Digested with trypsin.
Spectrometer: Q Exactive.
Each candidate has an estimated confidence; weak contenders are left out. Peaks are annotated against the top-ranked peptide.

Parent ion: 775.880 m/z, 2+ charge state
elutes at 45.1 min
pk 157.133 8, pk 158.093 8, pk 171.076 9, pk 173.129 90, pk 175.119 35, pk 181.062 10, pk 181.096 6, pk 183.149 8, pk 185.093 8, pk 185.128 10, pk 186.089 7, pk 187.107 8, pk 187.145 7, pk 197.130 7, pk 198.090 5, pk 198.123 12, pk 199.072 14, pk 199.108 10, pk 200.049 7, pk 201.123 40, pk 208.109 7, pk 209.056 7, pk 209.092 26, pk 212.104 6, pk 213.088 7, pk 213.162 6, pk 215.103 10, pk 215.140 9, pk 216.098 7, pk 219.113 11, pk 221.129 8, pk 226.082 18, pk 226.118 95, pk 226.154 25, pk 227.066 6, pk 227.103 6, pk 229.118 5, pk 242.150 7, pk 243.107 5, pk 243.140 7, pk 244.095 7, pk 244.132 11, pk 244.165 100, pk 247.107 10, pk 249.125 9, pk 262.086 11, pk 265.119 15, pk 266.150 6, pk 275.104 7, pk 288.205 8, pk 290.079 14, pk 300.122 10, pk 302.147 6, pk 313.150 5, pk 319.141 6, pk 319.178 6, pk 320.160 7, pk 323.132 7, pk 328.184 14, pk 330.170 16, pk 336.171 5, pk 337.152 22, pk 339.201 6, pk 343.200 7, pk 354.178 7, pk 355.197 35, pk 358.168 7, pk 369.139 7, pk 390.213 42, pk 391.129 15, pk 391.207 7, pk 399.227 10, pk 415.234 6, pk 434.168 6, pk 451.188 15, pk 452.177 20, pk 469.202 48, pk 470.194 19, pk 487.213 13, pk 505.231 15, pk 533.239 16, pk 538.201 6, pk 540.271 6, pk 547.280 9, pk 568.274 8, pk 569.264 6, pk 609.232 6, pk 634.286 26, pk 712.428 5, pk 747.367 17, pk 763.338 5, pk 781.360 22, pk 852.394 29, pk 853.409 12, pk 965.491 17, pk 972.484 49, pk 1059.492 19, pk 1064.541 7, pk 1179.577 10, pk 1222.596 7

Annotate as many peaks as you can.
216.098: a2
226.082: b2-H2O
226.154: y2-H2O
227.066: b2-NH3
244.095: b2
244.165: y2
320.160: internal AFT
328.184: internal DVL
343.200: internal KDV
354.178: b3-H2O
355.197: y3-H2O
391.129: internal TC(+57.02)E
399.227: internal DVLA
469.202: b4-H2O
470.194: b4-NH3
487.213: b4
533.239: y4
538.201: internal FTC(+57.02)E
568.274: b5-H2O
569.264: b5-NH3
634.286: y5
763.338: y6-H2O
781.360: y6
852.394: y7
965.491: y8
1064.541: y9
1179.577: y10

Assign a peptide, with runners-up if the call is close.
{"ENKDVLAFTC(+57.02)EPK": "99%"}

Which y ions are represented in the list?
y2, y4, y5, y6, y7, y8, y9 and y10.

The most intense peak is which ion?
The ion at m/z 244.165 is y2, corresponding to the last 2 residues (PK), charge 1+.

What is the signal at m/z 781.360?
Identity of m/z 781.360: y6 - the last 6 residues (FTCEPK), charge 1+.

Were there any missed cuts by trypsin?
Missed cleavage count: 1; located after K3.